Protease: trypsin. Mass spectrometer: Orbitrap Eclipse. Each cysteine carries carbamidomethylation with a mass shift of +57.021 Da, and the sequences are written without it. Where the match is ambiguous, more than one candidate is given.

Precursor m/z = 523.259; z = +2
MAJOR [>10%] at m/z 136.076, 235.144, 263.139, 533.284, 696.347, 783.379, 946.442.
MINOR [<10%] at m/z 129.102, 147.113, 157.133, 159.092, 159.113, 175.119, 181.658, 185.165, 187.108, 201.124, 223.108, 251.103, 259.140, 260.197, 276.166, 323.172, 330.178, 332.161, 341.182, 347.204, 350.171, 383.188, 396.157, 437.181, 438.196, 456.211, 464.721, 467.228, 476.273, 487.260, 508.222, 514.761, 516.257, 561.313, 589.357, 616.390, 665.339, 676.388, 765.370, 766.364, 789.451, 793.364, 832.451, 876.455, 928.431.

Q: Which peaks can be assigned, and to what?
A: 136.076 [imm(Y)], 159.092 [imm(W)], 175.119 [y1], 223.108 [int(YS-CO)], 235.144 [a2], 251.103 [int(YS)], 259.140 [y2-NH3], 263.139 [b2], 276.166 [y2], 330.178 [y3-NH3], 332.161 [b3-H2O], 347.204 [y3], 350.171 [b3], 383.188 [y6-H2O²⁺], 437.181 [int(SYW)], 464.721 [y7-H2O²⁺], 508.222 [int(SYWA)], 516.257 [y4-NH3], 533.284 [y4], 696.347 [y5], 765.370 [y6-H2O], 783.379 [y6], 928.431 [y7-H2O], 946.442 [y7]

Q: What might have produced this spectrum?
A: VYSYWATR
Confidence in the match: 99%
Also possible: nothing close

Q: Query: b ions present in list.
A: b2 and b3.

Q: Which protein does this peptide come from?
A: GDP-mannose 4,6-dehydratase (gmdA, P71790), residues 158 to 165.

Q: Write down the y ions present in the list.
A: y1, y2, y3, y4, y5, y6 and y7.